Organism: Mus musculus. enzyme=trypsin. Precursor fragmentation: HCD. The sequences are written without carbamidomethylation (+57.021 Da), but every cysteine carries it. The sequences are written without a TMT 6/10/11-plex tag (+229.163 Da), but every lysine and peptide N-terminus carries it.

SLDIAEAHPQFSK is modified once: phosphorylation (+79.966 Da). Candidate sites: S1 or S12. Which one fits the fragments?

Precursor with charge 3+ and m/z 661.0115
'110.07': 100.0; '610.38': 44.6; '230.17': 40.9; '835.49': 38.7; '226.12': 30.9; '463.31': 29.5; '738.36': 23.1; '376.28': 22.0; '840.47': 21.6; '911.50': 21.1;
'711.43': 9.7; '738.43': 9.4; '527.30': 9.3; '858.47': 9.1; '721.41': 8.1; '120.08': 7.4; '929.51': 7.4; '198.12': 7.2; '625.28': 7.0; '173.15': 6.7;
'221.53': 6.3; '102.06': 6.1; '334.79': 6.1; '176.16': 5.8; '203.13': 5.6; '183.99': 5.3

S1 bears the modification, and the peptide is S(+79.97)LDIAEAHPQFSK. Supporting ion data: y2 at 463.31, y3 at 610.38 and y5 at 835.49. Fit: S1, not S12.

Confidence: almost certain, 99%
Marked peaks:
Imm-E: 102.06
Imm-H: 110.07
Imm-F: 120.08
int. PQ-CO: 198.12
int. PQ: 226.12
cleaved tag: 230.17
y1: 376.28
y2: 463.31
b3-H3PO4: 527.30
y3: 610.38
b3: 625.28
b5-H3PO4: 711.43
y4-NH3: 721.41
b4: 738.36
y4: 738.43
y5: 835.49
b6-H3PO4: 840.47
b7-H3PO4: 911.50